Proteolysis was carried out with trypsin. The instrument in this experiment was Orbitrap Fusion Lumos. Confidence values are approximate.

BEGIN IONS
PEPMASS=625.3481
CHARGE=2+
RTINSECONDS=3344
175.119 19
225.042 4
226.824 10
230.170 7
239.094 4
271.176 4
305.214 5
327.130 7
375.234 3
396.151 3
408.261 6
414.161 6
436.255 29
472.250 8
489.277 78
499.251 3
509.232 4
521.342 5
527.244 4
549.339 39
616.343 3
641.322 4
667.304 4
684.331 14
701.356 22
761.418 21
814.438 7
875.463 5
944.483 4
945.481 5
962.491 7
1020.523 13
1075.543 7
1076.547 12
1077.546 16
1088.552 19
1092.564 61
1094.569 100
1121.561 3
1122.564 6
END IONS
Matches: {"[TMTpro]-MIPDNSLR": 0.99}
Calculated monoisotopic mass: 1248.6821 Da
Mass error: -0.4 ppm
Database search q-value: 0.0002
Residues whose order the peaks leave open: P3-D4
Peaks accounted for: 489.277: y4, 549.339: b2, 436.255: b1, 701.356: y6, 761.418: b4, 175.119: y1, 684.331: y6-NH3, 472.250: y4-NH3, 962.491: b6, 814.438: y7, 327.130: PDN internal, 414.161: PDNS internal, 408.261: a1, 305.214: whole tag, 875.463: b5, 521.342: a2, 527.244: PDNSL internal, 271.176: y2-NH3, 944.483: b6-H2O, 616.343: prec-H2O^2, 375.234: y3